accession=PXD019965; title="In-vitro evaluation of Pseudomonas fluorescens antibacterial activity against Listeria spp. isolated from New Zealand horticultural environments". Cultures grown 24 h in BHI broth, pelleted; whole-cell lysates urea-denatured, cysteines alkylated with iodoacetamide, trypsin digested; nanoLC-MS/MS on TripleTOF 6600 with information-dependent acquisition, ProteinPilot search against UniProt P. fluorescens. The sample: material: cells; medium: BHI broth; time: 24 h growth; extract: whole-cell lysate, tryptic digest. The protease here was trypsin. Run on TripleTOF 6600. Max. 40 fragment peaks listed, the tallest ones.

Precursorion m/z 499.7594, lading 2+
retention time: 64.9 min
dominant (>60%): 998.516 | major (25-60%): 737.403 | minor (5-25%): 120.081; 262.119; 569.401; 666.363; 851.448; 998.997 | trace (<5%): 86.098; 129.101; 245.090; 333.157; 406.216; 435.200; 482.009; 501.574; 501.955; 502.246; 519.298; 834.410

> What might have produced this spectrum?
FNAFIMQK - 99%

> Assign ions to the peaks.
86.098 (imm(L/I)); 120.081 (imm(F)); 129.101 (y_1-H2O); 245.090 (b_2-NH3); 262.119 (b_2); 333.157 (b_3); 406.216 (y_3); 519.298 (y_4); 666.363 (y_5); 737.403 (y_6); 834.410 (b_7-H2O); 851.448 (y_7); 998.516 (p)

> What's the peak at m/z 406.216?
The peak at m/z 406.216 is the ion y_3, which here means the last 3 residues (MQK), charge 1+.

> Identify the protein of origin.
Phosphoribosylaminoimidazole-succinocarboxamide synthase (purC, Q3KGI9), residues 53 to 60.

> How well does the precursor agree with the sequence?
m/z (calc) = 499.7600; error = -1.3 ppm.

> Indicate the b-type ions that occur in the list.
b2 and b3.